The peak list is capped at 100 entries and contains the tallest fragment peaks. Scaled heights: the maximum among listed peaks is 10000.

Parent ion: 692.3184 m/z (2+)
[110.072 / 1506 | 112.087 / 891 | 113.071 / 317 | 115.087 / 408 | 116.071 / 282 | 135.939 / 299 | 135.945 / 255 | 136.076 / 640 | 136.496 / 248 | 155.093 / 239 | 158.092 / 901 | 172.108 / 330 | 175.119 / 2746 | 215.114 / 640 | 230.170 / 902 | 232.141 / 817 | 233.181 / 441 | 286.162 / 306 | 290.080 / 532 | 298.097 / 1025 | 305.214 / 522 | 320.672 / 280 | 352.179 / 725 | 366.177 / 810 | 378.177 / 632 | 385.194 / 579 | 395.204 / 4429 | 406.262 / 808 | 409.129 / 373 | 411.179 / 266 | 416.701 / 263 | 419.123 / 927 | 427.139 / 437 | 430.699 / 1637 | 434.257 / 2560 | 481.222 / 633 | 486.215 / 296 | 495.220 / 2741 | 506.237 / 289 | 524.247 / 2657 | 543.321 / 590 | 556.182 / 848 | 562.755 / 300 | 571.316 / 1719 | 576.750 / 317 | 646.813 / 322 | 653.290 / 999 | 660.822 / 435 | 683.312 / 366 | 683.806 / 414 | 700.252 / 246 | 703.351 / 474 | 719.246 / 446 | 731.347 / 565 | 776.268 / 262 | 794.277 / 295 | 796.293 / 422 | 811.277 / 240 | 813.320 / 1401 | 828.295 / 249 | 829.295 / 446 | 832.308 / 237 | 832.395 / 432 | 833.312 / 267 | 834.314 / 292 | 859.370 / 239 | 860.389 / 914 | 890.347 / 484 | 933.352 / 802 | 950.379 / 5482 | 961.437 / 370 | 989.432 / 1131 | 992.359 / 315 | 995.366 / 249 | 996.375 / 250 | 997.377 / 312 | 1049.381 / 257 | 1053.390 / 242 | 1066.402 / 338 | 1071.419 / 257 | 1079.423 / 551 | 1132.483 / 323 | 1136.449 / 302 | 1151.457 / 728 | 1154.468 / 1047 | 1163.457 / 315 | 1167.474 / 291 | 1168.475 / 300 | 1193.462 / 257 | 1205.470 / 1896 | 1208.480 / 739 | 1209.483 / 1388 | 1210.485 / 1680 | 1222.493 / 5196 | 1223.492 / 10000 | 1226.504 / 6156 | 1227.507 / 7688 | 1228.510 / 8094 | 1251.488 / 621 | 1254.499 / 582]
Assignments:
ion	m/z
y1	175.119
y2	232.141
y3	395.204
y4	524.247
y5	653.290
y6	813.320
y7	950.379
b1	434.257
b2	571.316
b3	731.347
b4	860.389
b4++	430.699
b5	989.432
b5++	495.220
b6++	576.750
y1-NH3	158.092
y2-NH3	215.114
y3-NH3	378.177
y4-H2O	506.237
y6-NH3	796.293
y7-NH3	933.352
b5-H2O++	486.215
a1	406.262
a2	543.321
a3	703.351
a4	832.395
a5	961.437
parent-H2O++	683.312
parent-NH3++	683.806
internal HC[Carbamidomethyl]E-H2O	409.129
internal C[Carbamidomethyl]EE	419.123
internal HC[Carbamidomethyl]E	427.139
internal HC[Carbamidomethyl]EE	556.182
immonium H	110.072
immonium R-NH3	112.087
immonium Y	136.076
whole tag	305.214
Interpretation: [TMTpro]-EHC[Carbamidomethyl]EEYGR (confidence 99%)
Modified residues: a TMTpro tag on the N-terminus and carbamidomethylation on C3
Calculated mass: 1382.6210 Da
Error: +0.9 ppm
Matched intensity: 40%
Residues whose order the peaks leave open: none

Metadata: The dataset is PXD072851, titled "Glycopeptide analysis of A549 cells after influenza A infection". The digestion used trypsin. Fragmentation by HCD.